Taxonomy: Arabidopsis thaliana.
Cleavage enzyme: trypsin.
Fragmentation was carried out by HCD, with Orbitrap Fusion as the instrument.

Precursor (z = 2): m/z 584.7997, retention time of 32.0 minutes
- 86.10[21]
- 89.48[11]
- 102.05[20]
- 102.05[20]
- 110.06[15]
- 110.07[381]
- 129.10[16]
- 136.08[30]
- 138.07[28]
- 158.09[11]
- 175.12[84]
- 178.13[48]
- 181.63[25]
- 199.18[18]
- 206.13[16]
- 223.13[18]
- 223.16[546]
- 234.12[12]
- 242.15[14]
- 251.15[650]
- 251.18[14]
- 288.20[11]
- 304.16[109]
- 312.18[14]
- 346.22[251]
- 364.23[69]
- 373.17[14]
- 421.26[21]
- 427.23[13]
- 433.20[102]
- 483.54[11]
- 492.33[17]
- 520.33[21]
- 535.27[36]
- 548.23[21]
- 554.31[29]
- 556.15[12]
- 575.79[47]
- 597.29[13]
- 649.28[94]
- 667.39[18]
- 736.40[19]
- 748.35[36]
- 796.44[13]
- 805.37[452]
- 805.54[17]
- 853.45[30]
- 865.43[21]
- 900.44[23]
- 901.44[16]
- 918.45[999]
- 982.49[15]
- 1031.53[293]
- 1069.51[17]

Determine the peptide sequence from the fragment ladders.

The precursor, m/z 584.7997 with charge state 2+, has neutral mass 1167.585 Da.

y ladder, read from the C-terminal end, beginning with water plus a proton (19.018):
y1 175.12: +156.10 = R
y2 304.16: +129.04 = E
y3 433.20: +129.04 = E
y4 548.23: +115.03 = D
y5 649.28: +101.05 = T
y6 748.35: +99.07 = V
y7 805.37: +57.02 = G
y8 918.45: +113.08 = L/I
y9 1031.53: +113.08 = L/I
Gap from the last y ion to MH+: 137.06 = H

b ladder, starting at 1.007 for a proton, read from the N-terminus:
b2 251.15: +250.14 = maybe H + L/I; order not shown
b3 364.23: +113.08 = L/I
b4 421.26: +57.03 = G
b5 520.33: +99.07 = V
b7 736.40: +216.07 = maybe D + T, or E + S; order not shown
b8 865.43: +129.03 = E
Mass difference, last b ion to MH+ minus H2O: 285.15 = maybe E + R, or V + W; order not shown

The peptide in the match is HLLGVTDEER, at 1167.588 Da by calculation. The masses do not tell L from I, so that choice is not read from the ladders.

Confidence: 0.99
Explained peaks:
y8+	918.45
b2+	251.15
a2+	223.16
y7+	805.37
imm(H)	110.07
y9+	1031.53
b3-H2O+	346.22
y2+	304.16
y3+	433.20
y5+	649.28
y1+	175.12
b3+	364.23
precursor-H2O++	575.79
y6+	748.35
y8-H2O+	900.44
y4+	548.23
b8+	865.43
b4+	421.26
imm(L/I)	86.10
b5+	520.33
imm(E)	102.05
b7+	736.40
a5+	492.33
int. GVTD	373.17
y1-NH3+	158.09